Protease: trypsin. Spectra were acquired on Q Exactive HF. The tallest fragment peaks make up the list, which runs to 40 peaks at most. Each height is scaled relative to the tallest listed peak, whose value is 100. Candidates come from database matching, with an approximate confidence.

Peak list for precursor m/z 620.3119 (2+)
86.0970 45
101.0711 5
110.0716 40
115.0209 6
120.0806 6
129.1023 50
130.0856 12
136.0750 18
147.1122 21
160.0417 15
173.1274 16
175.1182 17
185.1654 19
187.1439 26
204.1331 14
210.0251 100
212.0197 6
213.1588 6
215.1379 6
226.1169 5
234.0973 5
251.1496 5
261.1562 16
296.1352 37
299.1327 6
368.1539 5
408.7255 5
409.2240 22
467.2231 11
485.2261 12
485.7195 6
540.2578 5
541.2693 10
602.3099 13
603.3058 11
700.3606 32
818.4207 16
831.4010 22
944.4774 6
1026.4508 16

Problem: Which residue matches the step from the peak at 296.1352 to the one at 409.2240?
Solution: Observed 113.0888, residue mass 113.0841, matched to leucine or isoleucine (L/I).

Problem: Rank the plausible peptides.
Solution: GTHIMPGENVGK
Estimated probability: 99%

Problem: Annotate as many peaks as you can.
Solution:
86.10	Imm-L/I
110.07	Imm-H
129.10	y1-18
130.09	y1-17
147.11	y1
204.13	y2
296.14	b3
409.22	b4
540.26	b5
541.27	y10^2
603.31	y6
700.36	y7
831.40	y8
944.48	y9

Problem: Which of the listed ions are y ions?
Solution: y1, y2, y6, y7, y8, y9 and y10.

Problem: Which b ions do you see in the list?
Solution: b3, b4 and b5.

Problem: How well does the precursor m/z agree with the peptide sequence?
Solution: The expected m/z is 620.3112, making the error +1.2 ppm.

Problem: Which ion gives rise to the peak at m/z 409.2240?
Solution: Peak at m/z 409.2240, assigned b4: the first 4 residues (GTHI), charge 1+.